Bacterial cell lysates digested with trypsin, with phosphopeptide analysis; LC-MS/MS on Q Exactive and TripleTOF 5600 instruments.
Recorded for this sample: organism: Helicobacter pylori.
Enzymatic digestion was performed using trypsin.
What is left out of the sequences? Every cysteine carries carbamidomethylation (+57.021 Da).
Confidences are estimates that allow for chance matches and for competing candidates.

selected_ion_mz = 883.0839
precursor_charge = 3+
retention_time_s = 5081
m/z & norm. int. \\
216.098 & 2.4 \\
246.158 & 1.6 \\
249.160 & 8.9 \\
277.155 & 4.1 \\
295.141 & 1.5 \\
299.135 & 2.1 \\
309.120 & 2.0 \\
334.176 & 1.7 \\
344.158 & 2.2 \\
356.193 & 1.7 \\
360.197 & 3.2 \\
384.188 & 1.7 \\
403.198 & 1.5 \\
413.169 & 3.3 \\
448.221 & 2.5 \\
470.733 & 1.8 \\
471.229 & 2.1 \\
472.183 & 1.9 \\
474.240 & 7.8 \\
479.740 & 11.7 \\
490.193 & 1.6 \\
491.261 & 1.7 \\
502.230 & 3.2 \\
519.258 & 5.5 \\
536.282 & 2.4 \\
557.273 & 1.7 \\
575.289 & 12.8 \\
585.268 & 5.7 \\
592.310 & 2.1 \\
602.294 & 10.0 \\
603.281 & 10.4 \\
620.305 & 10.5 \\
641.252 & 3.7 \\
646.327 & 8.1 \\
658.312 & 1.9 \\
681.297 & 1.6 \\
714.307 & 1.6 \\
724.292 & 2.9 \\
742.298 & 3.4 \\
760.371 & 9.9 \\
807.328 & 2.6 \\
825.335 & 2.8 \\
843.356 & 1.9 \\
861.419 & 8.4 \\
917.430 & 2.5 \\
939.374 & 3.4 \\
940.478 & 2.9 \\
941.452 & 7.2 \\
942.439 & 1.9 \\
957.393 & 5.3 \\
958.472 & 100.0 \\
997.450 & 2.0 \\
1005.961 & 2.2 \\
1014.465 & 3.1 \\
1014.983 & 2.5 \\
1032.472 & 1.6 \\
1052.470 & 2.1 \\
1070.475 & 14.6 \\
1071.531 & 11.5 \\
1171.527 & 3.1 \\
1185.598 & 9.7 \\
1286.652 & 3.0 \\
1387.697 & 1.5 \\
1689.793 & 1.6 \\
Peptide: YLGNATPAEN(deam)GGNTTNLPTNATNNAR
How sure: 95%
Chemical formula: C108H171N35O43 | Theoretical neutral mass: 2646.2270 Da | Mass error: +1.1 ppm | Intensity explained: 75% | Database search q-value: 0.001 | Protein match: Vacuolating cytotoxin autotransporter (vacA, A0A286P1E1) | Order not shown by the fragments: Y1-L2, P7-E9, G11-N13, A25-R26
Explained peaks: 216.10 = internal-NT, 246.16 = y2, 249.16 = a2, 277.16 = b2, 334.18 = b3, 344.16 = internal-GNAT, 356.19 = internal-LGNA, 360.20 = y3, 384.19 = internal-NATP, 413.17 = internal-PAEN(deam), 448.22 = b4, 470.73 = y9-H2O++, 471.23 = y9-NH3++, 474.24 = y4, 479.74 = y9++, 491.26 = a5, 502.23 = b5-NH3, 519.26 = b5, 536.28 = y10++, 575.29 = y5, 592.31 = a6, 602.29 = b6-H2O, 603.28 = b6-NH3, 620.31 = b6, 646.33 = y6, 760.37 = y7, 861.42 = y8, 917.43 = b9, 941.45 = y9-NH3, 958.47 = y9, 1005.96 = y20-NH3++, 1014.47 = y20++, 1032.47 = b10, 1185.60 = y11, 1286.65 = y12, 1387.70 = y13